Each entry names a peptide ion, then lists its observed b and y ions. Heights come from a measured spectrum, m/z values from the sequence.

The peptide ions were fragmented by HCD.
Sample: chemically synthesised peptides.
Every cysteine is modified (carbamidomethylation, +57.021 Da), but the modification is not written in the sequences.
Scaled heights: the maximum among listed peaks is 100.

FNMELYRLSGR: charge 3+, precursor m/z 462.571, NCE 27
562.798=100.00 [y9²⁺]
619.819=74.02 [y10²⁺]
432.756=29.00 [y7²⁺]
497.277=29.00 [y8²⁺]
262.119=14.00 [b2]
376.214=9.00 [y6²⁺]
294.682=2.00 [y5²⁺]
319.172=2.00 [y3]
432.257=2.00 [y4]
175.119=1.00 [y1]

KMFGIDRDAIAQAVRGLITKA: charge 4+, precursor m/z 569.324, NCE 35
672.385=100.00 [y19³⁺]
716.065=77.53 [y20³⁺]
686.382=37.52 [b19³⁺]
652.700=35.01 [b18³⁺]
218.150=30.01 [y2]
615.005=27.50 [b17³⁺]
623.362=20.01 [y18³⁺]
849.487=20.01 [y16²⁺]
922.004=15.00 [b17²⁺]
978.546=12.50 [b18²⁺]
260.143=10.00 [b2]
319.198=10.00 [y3]
574.300=7.50 [b10²⁺]
609.819=7.50 [b11²⁺]
407.211=5.00 [b3]
528.318=5.00 [y15³⁺]
564.348=5.00 [y11²⁺]
577.317=5.00 [b5]
656.409=5.00 [y13²⁺]
517.758=2.50 [b9²⁺]
566.660=2.50 [y16³⁺]
673.848=2.50 [b12²⁺]
934.539=2.50 [y18²⁺]

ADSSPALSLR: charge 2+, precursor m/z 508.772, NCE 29
656.409=100.00 [y6]
328.708=50.00 [y6²⁺]
830.473=29.00 [y8]
187.071=21.00 [b2]
743.441=14.00 [y7]
559.356=11.00 [y5]
375.235=10.00 [y3]
488.319=9.00 [y4]
274.103=6.00 [b3]
372.224=5.00 [y7²⁺]
945.500=4.00 [y9]
175.119=2.00 [y1]
288.203=2.00 [y2]
361.135=2.00 [b4]

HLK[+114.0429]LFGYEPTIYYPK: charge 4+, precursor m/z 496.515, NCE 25
570.292=100.00 [y4]
244.166=56.01 [y2]
650.838=39.99 [b10²⁺]
683.376=37.99 [y5]
551.788=35.01 [b8²⁺]
407.229=27.00 [y3]
441.242=18.99 [y7²⁺]
1102.568=18.01 [b8]
487.266=15.00 [b7²⁺]
600.314=15.00 [b9²⁺]
285.650=13.00 [y4²⁺]
377.224=13.00 [b5²⁺]
881.477=13.00 [y7]
303.690=9.00 [b4²⁺]
606.372=9.00 [b4]
784.424=9.00 [y6]
342.192=8.00 [y5²⁺]
973.525=7.00 [b7]
251.150=6.00 [b2]
147.113=5.00 [y1]
493.288=5.00 [b3]
707.380=5.00 [b11²⁺]
753.441=5.00 [b5]
405.735=4.00 [b6²⁺]
434.228=4.00 [b10³⁺]
810.462=3.00 [b6]
247.148=2.00 [b3²⁺]
578.303=2.00 [y13³⁺]

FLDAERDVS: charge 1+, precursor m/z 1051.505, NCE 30
676.326=100.00 [y6]
847.394=37.99 [b7]
476.246=17.00 [y4]
946.463=15.00 [b8]
732.367=13.00 [b6]
376.187=9.00 [b3]
791.353=6.00 [y7]
447.224=5.00 [b4]
261.160=4.00 [b2]
605.289=4.00 [y5]
904.437=4.00 [y8]
576.266=3.00 [b5]

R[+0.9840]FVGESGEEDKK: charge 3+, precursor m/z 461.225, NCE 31
260.142=100.00 [y4²⁺]
489.722=85.99 [y9²⁺]
539.257=62.99 [y10²⁺]
792.373=41.99 [y7]
978.437=34.01 [y9]
275.208=32.01 [y2]
396.690=26.00 [y7²⁺]
705.341=24.00 [y6]
519.277=17.00 [y4]
612.791=12.00 [y11²⁺]
147.113=11.00 [y1]
390.235=8.00 [y3]
648.320=8.00 [y5]
461.212=7.00 [y8²⁺]
353.174=6.00 [y6²⁺]
921.416=6.00 [y8]
138.108=5.00 [y2²⁺]
305.161=3.00 [b2]
404.229=3.00 [b3]
324.664=2.00 [y5²⁺]
590.293=2.00 [b5]
1077.506=1.00 [y10]

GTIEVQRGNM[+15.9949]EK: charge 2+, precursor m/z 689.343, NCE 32
1106.526=100.00 [y9]
878.415=96.29 [y7]
977.483=92.58 [y8]
147.113=87.06 [y1]
610.309=85.21 [y10²⁺]
401.203=83.35 [b4]
553.767=66.65 [y9²⁺]
955.496=64.79 [b9]
159.076=44.43 [b2]
276.155=40.75 [y2]
784.431=40.75 [b7]
489.245=38.89 [y8²⁺]
750.356=31.47 [y6]
594.255=27.78 [y5]
660.832=25.93 [y11²⁺]
1102.531=25.93 [b10]
1231.574=25.93 [b11]
272.160=22.22 [b3]
423.191=20.37 [y3]
500.271=16.66 [b5]
1219.610=12.96 [y10]
841.453=11.11 [b8]
537.234=7.41 [y4]
551.769=7.41 [b10²⁺]

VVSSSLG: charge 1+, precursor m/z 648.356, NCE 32
199.144=100.00 [b2]
286.176=38.99 [b3]
189.123=32.01 [y2]
276.155=23.00 [y3]
450.219=13.00 [y5]
460.240=13.00 [b5]
363.187=11.00 [y4]
573.324=6.00 [b6]

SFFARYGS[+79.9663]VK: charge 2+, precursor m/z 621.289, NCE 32
147.113=100.00 [y1]
235.108=72.02 [b2]
246.181=25.00 [y2]
609.314=25.00 [b5]
829.399=16.00 [b7]
382.176=12.00 [b3]
772.378=10.00 [b6]
1007.471=7.00 [y8]
504.239=5.00 [y8²⁺]
789.365=4.00 [y6]

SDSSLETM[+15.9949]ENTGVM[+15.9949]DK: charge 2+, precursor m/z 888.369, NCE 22
1157.481=100.00 [y10]
1286.524=76.90 [y11]
409.175=53.86 [y3]
565.265=46.14 [y5]
619.257=46.14 [b6]
787.340=38.45 [y14²⁺]
909.398=38.45 [y8]
1056.434=38.45 [y9]
490.214=30.76 [b5]
666.313=30.76 [y6]
700.308=23.07 [y12²⁺]
743.824=23.07 [y13²⁺]
780.356=23.07 [y7]
262.140=15.38 [y2]
720.305=15.38 [b7]
867.340=15.38 [b8]
996.383=15.38 [b9]
1211.473=15.38 [b11]
1367.563=15.38 [b13]
1399.608=15.38 [y12]
377.130=7.69 [b4]
508.244=7.69 [y4]
1110.426=7.69 [b10]
1268.495=7.69 [b12]

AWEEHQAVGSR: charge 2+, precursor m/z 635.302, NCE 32
1012.481=100.00 [y9]
617.337=97.41 [y6]
258.124=92.29 [b2]
754.395=92.29 [y7]
489.278=71.78 [y5]
883.438=66.65 [y8]
377.701=51.27 [y7²⁺]
599.784=51.27 [y10²⁺]
319.172=48.71 [y3]
506.744=41.02 [y9²⁺]
418.241=25.63 [y4]
387.166=20.51 [b3]
781.326=20.51 [b6]
442.223=17.94 [y8²⁺]
653.268=17.94 [b5]
175.119=15.38 [y1]
852.363=15.38 [b7]
951.432=10.25 [b8]
516.209=7.69 [b4]
262.151=5.13 [y2]

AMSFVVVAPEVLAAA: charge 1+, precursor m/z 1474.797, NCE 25
670.377=100.00 [y7]
805.428=96.00 [b8]
741.414=54.00 [y8]
1314.713=49.00 [b13]
1385.750=45.00 [b14]
734.391=41.99 [b7]
1243.676=40.99 [b12]
1130.591=33.01 [b11]
635.322=27.00 [b6]
1031.523=12.00 [b10]
840.483=11.00 [y9]
536.254=7.00 [b5]
939.551=6.00 [y10]